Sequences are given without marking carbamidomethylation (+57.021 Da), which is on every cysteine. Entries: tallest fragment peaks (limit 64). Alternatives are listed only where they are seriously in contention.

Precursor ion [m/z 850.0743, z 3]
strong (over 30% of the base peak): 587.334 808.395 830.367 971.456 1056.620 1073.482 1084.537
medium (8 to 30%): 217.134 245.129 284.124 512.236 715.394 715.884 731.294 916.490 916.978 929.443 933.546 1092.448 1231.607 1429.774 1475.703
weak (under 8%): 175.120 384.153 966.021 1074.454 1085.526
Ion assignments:
  175.120 y1
  808.395 y7
  971.456 y8
  1084.537 y9
  1231.607 y10
  1475.703 y12
  731.294 b6
  830.367 b7
  929.443 b8
  1073.482 b10
  245.129 y2-NH3
Suggested sequence: HSYEDVVVGSPFFLYGDNFLSR
Reliability: fairly high, 90%
Molecular formula: C119H166N28O35; Bond coverage: 9 of 21; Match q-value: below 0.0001; Source protein: Uncharacterized protein (PP_3705, Q88GL6); Residues: 208-229; Measured neutral mass: 2547.201 Da; Residues the ladder does not order: H1-V6, G9-S10, P11-F12, G16-S21

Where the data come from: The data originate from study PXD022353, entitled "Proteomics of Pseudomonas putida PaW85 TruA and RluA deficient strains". Sample species: Pseudomonas putida KT2440. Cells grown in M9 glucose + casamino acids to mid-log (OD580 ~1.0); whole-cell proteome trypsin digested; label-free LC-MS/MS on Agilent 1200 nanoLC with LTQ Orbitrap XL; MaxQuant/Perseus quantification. Recorded for this sample: strain: PaW85 (KT2440 isogenic); material: whole cells; genotype: rluA deletion; medium: M9 glucose + casamino acids; time: mid-log phase. Digestion enzyme: trypsin. What were the spectra measured on? LTQ Orbitrap XL.